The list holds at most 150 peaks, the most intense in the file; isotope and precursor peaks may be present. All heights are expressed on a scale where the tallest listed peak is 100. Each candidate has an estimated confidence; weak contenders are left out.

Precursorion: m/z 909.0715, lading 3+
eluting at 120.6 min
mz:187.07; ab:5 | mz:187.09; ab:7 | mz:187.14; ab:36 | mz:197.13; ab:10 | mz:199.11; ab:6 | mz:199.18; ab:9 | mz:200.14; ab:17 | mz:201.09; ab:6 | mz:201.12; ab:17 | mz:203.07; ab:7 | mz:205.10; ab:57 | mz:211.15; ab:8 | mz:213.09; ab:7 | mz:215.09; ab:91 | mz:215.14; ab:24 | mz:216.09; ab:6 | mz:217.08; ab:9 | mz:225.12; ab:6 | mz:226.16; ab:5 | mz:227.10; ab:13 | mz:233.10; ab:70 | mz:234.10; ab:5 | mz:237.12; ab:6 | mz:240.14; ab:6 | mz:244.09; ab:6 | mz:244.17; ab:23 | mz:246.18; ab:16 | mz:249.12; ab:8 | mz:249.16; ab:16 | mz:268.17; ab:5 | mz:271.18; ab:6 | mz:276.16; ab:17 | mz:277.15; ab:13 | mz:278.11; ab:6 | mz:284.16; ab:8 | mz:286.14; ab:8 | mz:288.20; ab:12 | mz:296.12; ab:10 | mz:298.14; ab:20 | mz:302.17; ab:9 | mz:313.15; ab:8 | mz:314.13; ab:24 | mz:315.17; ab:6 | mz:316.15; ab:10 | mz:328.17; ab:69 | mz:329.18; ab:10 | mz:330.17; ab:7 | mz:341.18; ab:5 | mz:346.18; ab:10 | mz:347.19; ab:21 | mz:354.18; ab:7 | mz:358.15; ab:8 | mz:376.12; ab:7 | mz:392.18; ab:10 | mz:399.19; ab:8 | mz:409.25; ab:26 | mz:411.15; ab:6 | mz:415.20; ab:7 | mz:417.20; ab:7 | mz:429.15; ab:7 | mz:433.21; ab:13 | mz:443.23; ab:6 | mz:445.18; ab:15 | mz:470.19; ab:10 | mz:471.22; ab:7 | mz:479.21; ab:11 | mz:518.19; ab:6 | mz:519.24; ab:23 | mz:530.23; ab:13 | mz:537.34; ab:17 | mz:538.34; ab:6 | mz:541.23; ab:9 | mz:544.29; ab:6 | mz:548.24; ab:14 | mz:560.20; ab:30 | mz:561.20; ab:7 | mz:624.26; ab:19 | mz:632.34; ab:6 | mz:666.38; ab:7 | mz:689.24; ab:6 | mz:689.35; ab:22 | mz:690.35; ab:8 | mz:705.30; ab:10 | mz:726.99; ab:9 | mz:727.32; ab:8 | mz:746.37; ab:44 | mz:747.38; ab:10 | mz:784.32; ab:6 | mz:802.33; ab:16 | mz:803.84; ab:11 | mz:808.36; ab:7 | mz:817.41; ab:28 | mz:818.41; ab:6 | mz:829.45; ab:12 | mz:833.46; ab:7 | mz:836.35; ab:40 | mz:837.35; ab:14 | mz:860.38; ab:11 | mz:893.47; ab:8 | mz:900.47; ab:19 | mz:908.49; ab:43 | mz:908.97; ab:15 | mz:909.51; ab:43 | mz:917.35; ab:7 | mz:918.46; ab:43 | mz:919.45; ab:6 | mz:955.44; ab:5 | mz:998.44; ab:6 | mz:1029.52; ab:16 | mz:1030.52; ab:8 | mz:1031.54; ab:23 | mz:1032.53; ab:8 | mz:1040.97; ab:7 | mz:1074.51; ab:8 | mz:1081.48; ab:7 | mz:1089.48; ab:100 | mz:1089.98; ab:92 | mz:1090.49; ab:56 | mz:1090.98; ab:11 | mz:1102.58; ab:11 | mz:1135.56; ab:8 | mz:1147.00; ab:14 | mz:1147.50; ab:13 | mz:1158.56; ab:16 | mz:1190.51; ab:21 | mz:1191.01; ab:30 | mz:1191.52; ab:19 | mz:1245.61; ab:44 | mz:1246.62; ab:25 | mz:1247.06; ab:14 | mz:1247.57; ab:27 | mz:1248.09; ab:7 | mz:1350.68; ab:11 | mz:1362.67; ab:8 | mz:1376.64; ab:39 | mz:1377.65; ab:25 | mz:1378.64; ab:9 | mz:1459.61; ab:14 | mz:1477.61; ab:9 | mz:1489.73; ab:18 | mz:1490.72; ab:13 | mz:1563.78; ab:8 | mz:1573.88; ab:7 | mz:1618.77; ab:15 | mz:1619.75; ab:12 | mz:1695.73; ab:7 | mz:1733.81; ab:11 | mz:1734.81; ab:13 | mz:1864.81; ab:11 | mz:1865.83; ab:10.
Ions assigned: 246.18 [y2]; 409.25 [y3]; 537.34 [y4]; 666.38 [y5]; 829.45 [y6]; 900.47 [y7]; 1029.52 [y8]; 1158.56 [y9]; 1245.61 [y10]; 1376.64 [y11]; 1489.73 [y12]; 1618.77 [y13]; 1733.81 [y14]; 1864.81 [y15]; 1040.97 [y17^2]; 1089.48 [y18^2]; 1147.00 [y19^2]; 1190.51 [y20^2]; 1247.06 [y21^2]; 233.10 [b2]; 346.18 [b3]; 433.21 [b4]; 548.24 [b5]; 215.09 [b2-H2O]; 328.17 [b3-H2O]; 415.20 [b4-H2O]; 530.23 [b5-H2O]; 205.10 [a2]; 187.14 [internal-TL-CO]; 197.13 [internal-TL-H2O]; 201.09 [internal-EA]; 201.12 [internal-LS]; 203.07 [internal-SD]; 213.09 [internal-DP]; 215.14 [internal-TL]; 217.08 [internal-SE]; 284.16 [internal-TLS-H2O]; 296.12 [internal-PSE-H2O]; 298.14 [internal-LSD-H2O]; 302.17 [internal-TLS]; 314.13 [internal-PSE]; 316.15 [internal-LSD]; 376.12 [internal-EMD]; 417.20 [internal-TLSD]; 445.18 [internal-PSEM]; 560.20 [internal-PSEMD]; 689.24 [internal-PSEMDE]; 216.09 [b2-H2O 13C]; 234.10 [b2 13C]; 329.18 [b3-H2O 13C]; 538.34 [y4 13C]; 561.20 [internal-PSEMD 13C]; 1030.52 [y8 13C]; 1089.98 [y18^2 13C]; 1090.49 [y18^2 13C2]; 1147.50 [y19^2 13C]; 1191.01 [y20^2 13C]; 1191.52 [y20^2 13C2]; 1246.62 [y10 13C]; 1247.57 [y21^2 13C]; 1377.65 [y11 13C]; 1378.64 [y11 13C2]; 1490.72 [y12 13C]; 1734.81 [y14 13C]; 1865.83 [y15 13C]
Top candidate: MTLSDPSEMDELMSEEAYEKYVK, probability 99%
Modified residues: none
Calculated mass: 2724.1856 Da
Precursor error: +2.6 ppm
Bonds covered: 19 of 22
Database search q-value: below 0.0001
Species: Mus musculus
Neutral mass: 2724.193 Da
Residues whose order the peaks leave open: M1-T2, S7-E8, V22-K23

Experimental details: Origin (species): Mus musculus. The proteins were cleaved with trypsin. The mass spectrometer used was Q Exactive Plus, with HCD as the fragmentation method.